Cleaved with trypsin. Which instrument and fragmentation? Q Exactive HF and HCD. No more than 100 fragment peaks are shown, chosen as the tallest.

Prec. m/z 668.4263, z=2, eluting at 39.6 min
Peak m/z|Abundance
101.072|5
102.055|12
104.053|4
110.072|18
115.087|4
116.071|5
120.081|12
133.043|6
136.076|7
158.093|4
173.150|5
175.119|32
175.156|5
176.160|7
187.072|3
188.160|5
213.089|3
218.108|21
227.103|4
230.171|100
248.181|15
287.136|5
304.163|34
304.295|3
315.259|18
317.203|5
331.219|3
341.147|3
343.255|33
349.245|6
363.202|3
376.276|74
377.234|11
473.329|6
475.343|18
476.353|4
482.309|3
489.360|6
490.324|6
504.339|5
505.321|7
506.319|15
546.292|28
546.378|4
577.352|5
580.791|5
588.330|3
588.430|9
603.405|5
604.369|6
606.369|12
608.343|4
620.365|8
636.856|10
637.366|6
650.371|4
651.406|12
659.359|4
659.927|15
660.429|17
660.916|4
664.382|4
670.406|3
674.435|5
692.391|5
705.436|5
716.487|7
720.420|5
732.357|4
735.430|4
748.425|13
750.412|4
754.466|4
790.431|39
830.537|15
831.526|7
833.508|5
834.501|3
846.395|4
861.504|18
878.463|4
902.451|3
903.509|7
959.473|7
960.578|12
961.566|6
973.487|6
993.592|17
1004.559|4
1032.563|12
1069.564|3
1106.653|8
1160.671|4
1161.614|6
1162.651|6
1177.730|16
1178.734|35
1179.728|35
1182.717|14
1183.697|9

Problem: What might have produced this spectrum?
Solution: {"[TMT6plex]-LYNQLVK[TMT6plex]": "99%"}

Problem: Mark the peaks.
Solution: 230.171 cleaved tag, 376.276 y1, 343.255 b1, 315.259 a1, 475.343 y2, 861.504 b5, 993.592 y6, 830.537 y5, 506.319 b2, 748.425 b4, 960.578 b6, 588.430 y3, 620.365 b3, 716.487 y4, 136.076 imm(Y), 833.508 a5, 101.072 imm(Q)
Further peaks fit a co-eluting peptide: [TMT6plex]-FLNADLEER [z=2] - 175.119 y1, 304.163 y2, 490.324 b2, 546.292 y4, 604.369 b3, 732.357 y6, 790.431 b5, 846.395 y7, 1032.563 b7